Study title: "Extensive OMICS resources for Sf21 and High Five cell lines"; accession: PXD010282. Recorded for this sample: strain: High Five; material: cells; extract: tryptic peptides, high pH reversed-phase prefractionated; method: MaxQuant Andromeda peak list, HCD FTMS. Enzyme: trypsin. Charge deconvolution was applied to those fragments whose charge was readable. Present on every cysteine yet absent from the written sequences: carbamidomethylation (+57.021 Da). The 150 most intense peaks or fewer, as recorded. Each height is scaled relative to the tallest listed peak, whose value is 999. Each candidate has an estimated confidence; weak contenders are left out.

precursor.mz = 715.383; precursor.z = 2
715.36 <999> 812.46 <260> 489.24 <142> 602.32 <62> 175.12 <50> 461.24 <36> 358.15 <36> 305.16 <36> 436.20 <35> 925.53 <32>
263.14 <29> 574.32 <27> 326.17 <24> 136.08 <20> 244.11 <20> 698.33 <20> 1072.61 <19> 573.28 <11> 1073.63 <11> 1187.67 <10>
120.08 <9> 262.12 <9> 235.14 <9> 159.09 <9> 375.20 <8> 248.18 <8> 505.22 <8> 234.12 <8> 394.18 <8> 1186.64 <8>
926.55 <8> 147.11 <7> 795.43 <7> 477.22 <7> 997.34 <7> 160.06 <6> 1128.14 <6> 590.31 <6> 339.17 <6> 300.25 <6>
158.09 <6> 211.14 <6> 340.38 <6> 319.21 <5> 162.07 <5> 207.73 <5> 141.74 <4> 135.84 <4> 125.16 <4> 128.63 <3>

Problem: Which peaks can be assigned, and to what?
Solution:
175.12: y1 +R
375.20: y3 +AE
812.46: y8
925.53: y9 +L
1072.61: y10 +F
1186.64: y11 +N
244.11: b2 +GW
358.15: b3 +N
505.22: b4 +F
158.09: y1-NH3
795.43: y8-NH3
698.33: b6-NH3
477.22: a4
211.14: int LP
234.12: int NF-CO
262.12: int NF
120.08: immonium F
159.09: immonium W

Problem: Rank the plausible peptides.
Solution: GWNFLPGVALAER
Estimated probability: 0.99

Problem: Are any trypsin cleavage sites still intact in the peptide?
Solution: Count: 0.

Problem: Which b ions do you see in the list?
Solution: b2, b3 and b4.

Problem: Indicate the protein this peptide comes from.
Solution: Liver carboxylesterase 4-like isoform X1 (LOC113507102, A0A7E5WZY8, Trichoplusia ni), residues 475 to 487 (not unique: other genes encoding it, 1).

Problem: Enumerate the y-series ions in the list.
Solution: y1, y3, y8, y9, y10 and y11.